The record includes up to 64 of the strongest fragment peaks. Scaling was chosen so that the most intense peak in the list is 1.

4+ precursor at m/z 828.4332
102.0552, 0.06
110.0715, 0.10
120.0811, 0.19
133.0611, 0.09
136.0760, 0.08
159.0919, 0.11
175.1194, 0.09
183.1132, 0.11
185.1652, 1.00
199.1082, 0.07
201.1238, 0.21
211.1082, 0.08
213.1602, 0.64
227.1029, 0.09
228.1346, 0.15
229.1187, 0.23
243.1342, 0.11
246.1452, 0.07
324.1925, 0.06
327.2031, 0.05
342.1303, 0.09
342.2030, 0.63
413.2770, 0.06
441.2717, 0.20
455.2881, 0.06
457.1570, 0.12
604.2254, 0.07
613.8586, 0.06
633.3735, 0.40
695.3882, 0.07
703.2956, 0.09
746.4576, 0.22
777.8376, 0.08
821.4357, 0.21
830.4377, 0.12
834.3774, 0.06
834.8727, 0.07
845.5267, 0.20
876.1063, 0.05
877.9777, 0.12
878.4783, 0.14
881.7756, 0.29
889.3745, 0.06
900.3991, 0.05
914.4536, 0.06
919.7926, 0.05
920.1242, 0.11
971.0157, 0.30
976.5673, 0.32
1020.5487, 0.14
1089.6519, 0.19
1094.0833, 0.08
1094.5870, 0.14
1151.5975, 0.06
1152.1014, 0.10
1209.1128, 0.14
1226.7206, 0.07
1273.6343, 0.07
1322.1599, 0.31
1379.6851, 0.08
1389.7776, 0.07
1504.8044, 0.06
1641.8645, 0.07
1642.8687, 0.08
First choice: none found
Neutral mass: 3309.704 Da

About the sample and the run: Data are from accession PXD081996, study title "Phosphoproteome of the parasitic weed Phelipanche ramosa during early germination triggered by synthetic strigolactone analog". The study examines protein phosphorylation changes in conditioned seeds of the root parasitic weed branched broomrape during early germination induced by the synthetic strigolactone analog rac-GR24. Conditioned seeds were treated with GR24 or water for 30 min and 6 h, and peptides before and after phosphopeptide enrichment were profiled. Only one run is deposited here. Sample details: organism: Phelipanche ramosa; material: seeds. Cleaved with trypsin. Tandem mass spectra were obtained on Orbitrap Exploris 240 by means of HCD fragmentation.